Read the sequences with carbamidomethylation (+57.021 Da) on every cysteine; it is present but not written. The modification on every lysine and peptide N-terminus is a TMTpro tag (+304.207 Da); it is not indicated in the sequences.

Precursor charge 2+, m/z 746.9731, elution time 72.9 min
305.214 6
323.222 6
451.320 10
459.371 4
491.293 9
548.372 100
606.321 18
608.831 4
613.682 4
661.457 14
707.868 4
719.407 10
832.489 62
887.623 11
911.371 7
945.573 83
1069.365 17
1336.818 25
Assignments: 451.32 -> y1 +K; 548.37 -> y2 +P; 661.46 -> y3 +I; 887.62 -> y5 +LL; 491.29 -> b1 +W; 606.32 -> b2 +D; 719.41 -> b3 +L; 832.49 -> b4 +L; 945.57 -> b5 +I; 305.21 -> whole tag
Sequence: WDLLIPK - firm, 99%
Mods: only the fixed ones
Explained intensity: 82%
Protein match: Transient receptor potential cation channel subfamily V member 2 (TRPV2, Q9Y5S1)
Residues: 384-390

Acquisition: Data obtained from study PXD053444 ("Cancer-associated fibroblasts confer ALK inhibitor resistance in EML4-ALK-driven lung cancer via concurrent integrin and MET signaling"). The sample under study is from Homo sapiens. Experimental condition: run type: fraction series; extract: whole proteome (no phospho-enrichment); tmt channels: vehicle (DMSO) or ALK inhibitor (AL1), monoculture or coculture with fibroblasts, 4 replicates each; fraction: 05. Proteolysis was carried out with trypsin. Instrument for these spectra: Q Exactive.